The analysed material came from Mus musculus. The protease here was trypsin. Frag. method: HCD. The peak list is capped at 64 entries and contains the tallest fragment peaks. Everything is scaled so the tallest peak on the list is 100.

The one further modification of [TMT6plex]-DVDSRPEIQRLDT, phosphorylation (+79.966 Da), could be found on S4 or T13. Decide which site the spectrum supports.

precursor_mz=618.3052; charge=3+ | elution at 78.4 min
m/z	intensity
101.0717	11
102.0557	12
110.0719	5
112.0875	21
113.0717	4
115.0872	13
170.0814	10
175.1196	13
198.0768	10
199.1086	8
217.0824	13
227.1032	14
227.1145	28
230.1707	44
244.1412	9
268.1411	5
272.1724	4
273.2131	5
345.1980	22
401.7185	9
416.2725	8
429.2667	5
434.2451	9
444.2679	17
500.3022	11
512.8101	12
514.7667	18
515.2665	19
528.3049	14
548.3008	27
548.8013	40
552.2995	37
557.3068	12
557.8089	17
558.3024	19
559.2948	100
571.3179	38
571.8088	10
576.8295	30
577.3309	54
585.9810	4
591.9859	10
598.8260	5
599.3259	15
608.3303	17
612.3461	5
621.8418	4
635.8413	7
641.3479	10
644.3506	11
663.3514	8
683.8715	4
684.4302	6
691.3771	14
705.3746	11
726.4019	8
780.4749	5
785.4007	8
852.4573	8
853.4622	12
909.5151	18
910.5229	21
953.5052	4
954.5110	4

When tested against b5²⁺ at 401.7185 and b7²⁺ at 514.7667, the placement at T13 holds and the placement at S4 does not. Site = T13; peptide = [TMT6plex]-DVDSRPEIQRLDT[Phospho].

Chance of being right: 99%
Labelled peaks:
| m/z | ion |
|---|---|
| 101.0717 | Q immonium |
| 102.0557 | y1-H3PO4 |
| 112.0875 | R-NH3 immonium |
| 217.0824 | y2-H3PO4 |
| 230.1707 | cleaved tag |
| 345.1980 | b1 |
| 401.7185 | b5²⁺ |
| 416.2725 | a2 |
| 444.2679 | b2 |
| 514.7667 | b7²⁺ |
| 515.2665 | b7²⁺ iso1 |
| 559.2948 | b3 |
| 598.8260 | y10-H3PO4²⁺ |
| 785.4007 | b5-NH3 |
| 953.5052 | y8-H3PO4 |
| 954.5110 | y8-H3PO4 iso1 |